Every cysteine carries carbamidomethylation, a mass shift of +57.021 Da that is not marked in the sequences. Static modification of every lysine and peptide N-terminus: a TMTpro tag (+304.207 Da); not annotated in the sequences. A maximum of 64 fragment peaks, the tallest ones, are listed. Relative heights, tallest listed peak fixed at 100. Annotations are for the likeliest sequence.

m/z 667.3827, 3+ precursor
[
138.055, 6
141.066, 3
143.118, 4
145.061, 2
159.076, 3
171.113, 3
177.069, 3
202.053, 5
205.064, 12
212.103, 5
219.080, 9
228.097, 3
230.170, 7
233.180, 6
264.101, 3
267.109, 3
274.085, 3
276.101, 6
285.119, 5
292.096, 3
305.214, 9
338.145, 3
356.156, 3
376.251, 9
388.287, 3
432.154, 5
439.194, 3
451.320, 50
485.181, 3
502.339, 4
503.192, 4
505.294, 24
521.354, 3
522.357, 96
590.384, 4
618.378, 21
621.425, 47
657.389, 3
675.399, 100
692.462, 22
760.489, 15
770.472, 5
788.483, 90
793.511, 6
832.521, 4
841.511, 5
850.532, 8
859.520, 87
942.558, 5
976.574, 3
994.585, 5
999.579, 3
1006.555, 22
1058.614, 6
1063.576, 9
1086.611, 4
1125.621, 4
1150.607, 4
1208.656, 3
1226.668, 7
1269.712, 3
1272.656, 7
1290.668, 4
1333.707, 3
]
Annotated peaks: y1 (451.320); y2 (522.357); y3 (621.425); y4 (692.462); y5 (793.511); y6 (850.532); y8 (994.585); b1 (376.251); b2 (505.294); b3 (618.378); b4 (675.399); b5 (788.483); b6 (859.520); b7 (1006.555); b8 (1063.576); b9 (1150.607); y6-H2O (832.521); y8-H2O (976.574); b4-H2O (657.389); b5-H2O (770.472); b6-H2O (841.511); b7-CH4SO (942.558); b8-CH4SO (999.579); b9-CH4SO (1086.611); b11-H2O (1290.668); a3 (590.384); a5 (760.489); internal-GT-H2O (141.066); internal-IG-CO (143.118); internal-GS (145.061); internal-GT (159.076); internal-IG (171.113); internal-M[+15.9949]G-CO (177.069); internal-M[+15.9949]G (205.064); internal-AM[+15.9949] (219.080); internal-M[+15.9949]GS-H2O (274.085); internal-AM[+15.9949]G (276.101); internal-M[+15.9949]GS (292.096); whole tag (305.214)
Sequences that fit:
1. AEIGIAM[+15.9949]GSGTAVAK, high, 99%
Elemental formula: C74[13C]14H152N18[15N]4O27S; Precursor mass error: -0.3 ppm; Order not fixed by the main ion series: none

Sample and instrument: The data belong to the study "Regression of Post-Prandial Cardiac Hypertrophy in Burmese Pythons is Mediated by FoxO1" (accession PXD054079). Sample: Python bivittatus. Sample details: material: heart ventricle tissue; mixed: pooled feeding timepoints (TMT multiplex). The proteins were cleaved with trypsin. Instrument used: Q Exactive HF-X. Note that fragments of known charge are reported as if singly charged.